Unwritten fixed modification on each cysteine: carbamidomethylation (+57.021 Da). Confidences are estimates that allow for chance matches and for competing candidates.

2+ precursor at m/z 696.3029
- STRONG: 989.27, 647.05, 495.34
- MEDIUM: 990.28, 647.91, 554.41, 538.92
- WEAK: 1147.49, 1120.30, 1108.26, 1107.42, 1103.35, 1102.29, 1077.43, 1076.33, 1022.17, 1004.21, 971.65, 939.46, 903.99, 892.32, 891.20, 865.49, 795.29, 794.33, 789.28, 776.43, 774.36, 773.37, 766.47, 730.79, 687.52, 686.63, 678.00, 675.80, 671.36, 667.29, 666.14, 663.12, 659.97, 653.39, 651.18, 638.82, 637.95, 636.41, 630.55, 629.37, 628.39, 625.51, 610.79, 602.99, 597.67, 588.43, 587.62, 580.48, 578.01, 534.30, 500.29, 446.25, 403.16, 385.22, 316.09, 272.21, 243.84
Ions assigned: y8(2+) (495.34), precursor-H3PO4(2+) (647.05), y8 or b9 (989.27), y9(2+) (538.92), y9 (1076.33), b10-H2O (1102.29), y8-H3PO4(2+) (446.25), y5 (628.39), y2 (272.21), y7 (892.32), b4 or y3 (403.16), y10(2+) (588.43), b10 (1120.30), b7-H3PO4 (666.14), y7-H3PO4 (794.33), b5 (500.29), y5 M+1 (629.37), b3 (316.09)
Proposed peptides:
#1 TDVSPPS[Phospho]PQMPR [0.99]
Calculated monoisotopic mass: 1390.5952 Da; Intensity explained: 61%; Cleavages seen: 6 of 11; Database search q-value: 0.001; Protein: Calmodulin-regulated spectrin-associated protein 1 (Camsap1, A2AHC3); Measured neutral mass: 1390.591 Da

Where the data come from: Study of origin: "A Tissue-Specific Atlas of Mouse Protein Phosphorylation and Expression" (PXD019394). In terms of species, the sample is from Mus musculus. Conditions of this sample: run type: fraction series; material: testis; extract: phosphopeptides, SCX-IMAC enrichment; fraction: 4. The proteins underwent trypsin digestion. Measured on LTQ Orbitrap (CID). Expect fragment mass errors of up to 0.5 m/z.